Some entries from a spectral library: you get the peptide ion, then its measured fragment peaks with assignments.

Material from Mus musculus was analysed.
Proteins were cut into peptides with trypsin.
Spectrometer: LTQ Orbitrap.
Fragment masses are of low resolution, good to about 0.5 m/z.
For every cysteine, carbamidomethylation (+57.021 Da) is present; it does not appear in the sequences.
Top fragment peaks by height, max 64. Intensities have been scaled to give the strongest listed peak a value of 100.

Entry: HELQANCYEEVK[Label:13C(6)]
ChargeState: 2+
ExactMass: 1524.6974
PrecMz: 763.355
mass: [249.21, 252.32, 267.19, 362.19, 363.38, 380.24, 381.30, 389.25, 417.31, 494.54, 508.32, 516.43, 534.19, 573.54, 579.43, 616.41, 634.44, 635.32, 673.44, 689.53, 690.55, 691.51, 693.37, 715.92, 717.66, 718.57, 726.74, 727.58, 732.68, 740.50, 741.59, 744.60, 745.52, 750.68, 751.47, 753.75, 754.64, 833.29, 853.40, 858.48, 947.38, 948.55, 1016.50, 1017.51, 1018.49, 1019.58, 1127.66, 1128.57, 1129.47, 1130.55, 1145.32, 1146.55, 1147.57, 1242.52, 1257.45, 1259.51, 1260.64, 1274.43, 1275.60, 1356.49, 1373.52, 1374.57, 1388.57, 1389.56]
y: [6, 2, 11, 11, 5, 2, 2, 2, 3, 2, 5, 2, 3, 2, 5, 2, 3, 2, 3, 2, 2, 3, 4, 3, 4, 5, 5, 5, 3, 5, 3, 20, 34, 2, 2, 100, 100, 4, 3, 2, 10, 3, 4, 2, 19, 4, 2, 4, 6, 3, 9, 18, 2, 2, 4, 52, 11, 18, 8, 2, 9, 3, 8, 2]
annotation: ["b(2)-H2O", "y(2)", "b(2)", "b(3)-H2O", null, "b(3)", null, null, "y(6)(2+)", null, "b(4)", null, null, null, "b(5)", null, null, null, "y(5)", null, null, null, "b(6)", null, null, null, null, null, null, null, null, null, null, null, null, null, null, "y(6)", "b(7)", null, "y(7)", "y(7) 13C", "b(8)", "b(8) 13C", "y(8)", "y(8) 13C", null, null, "y(9)-NH3", "y(9)-NH3 13C", "b(9)", "y(9)", "y(9) 13C", "y(10)-NH3", "b(10)-NH3", "y(10)", "y(10) 13C", "b(10)", "b(10) 13C", "b(11)-NH3", "b(11)", "b(11) 13C", "y(11)", "y(11) 13C"]
Reliability: 0.99

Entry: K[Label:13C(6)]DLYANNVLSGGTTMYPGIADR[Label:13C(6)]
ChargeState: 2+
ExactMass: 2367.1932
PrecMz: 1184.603
mass: [367.24, 481.16, 537.33, 634.42, 635.42, 709.67, 790.35, 796.66, 797.54, 809.50, 825.59, 879.21, 907.29, 924.58, 928.03, 928.78, 957.55, 1003.80, 1019.54, 1029.73, 1037.71, 1051.16, 1060.14, 1107.95, 1112.80, 1119.65, 1124.02, 1124.90, 1129.31, 1130.76, 1140.75, 1141.78, 1149.62, 1158.54, 1162.92, 1165.87, 1166.81, 1167.84, 1169.56, 1226.98, 1238.76, 1244.06, 1244.74, 1331.01, 1331.73, 1332.49, 1339.68, 1426.56, 1440.96, 1444.80, 1445.72, 1536.68, 1543.22, 1571.18, 1571.88, 1655.36, 1658.07, 1699.95, 1716.88, 1717.76, 1733.89, 1734.98, 1771.94, 1843.13]
y: [7, 6, 9, 100, 6, 6, 7, 4, 43, 6, 5, 5, 14, 23, 9, 9, 7, 5, 7, 23, 20, 6, 6, 6, 6, 8, 5, 9, 6, 12, 6, 17, 5, 11, 6, 17, 51, 13, 5, 7, 5, 6, 63, 11, 85, 5, 5, 7, 11, 82, 6, 7, 6, 6, 31, 5, 9, 8, 13, 8, 11, 71, 14, 21]
annotation: ["y(3)", null, "y(5)", "y(6)", "y(6) 13C", null, null, null, "y(7)", null, "b(7)", null, null, "b(8)", null, "y(8)", null, "y(19)(2+)", "b(9)-H2O", "y(9)", "b(9)", "y(20)-H2O(2+)", "y(20)(2+)", null, "y(10)-H2O", null, null, "b(10)", null, "y(10)", null, null, null, null, null, null, null, null, "y(11)-H2O", null, "b(12)", null, "y(12)", null, "y(13)", null, "b(13)", null, "b(14)", "y(14)", "y(14) 13C", null, null, null, "b(15)", null, "y(16)", null, "b(16)-H2O", "b(16)-H2O 13C", null, "b(16)", "y(17)", "y(18)"]
Reliability: 0.99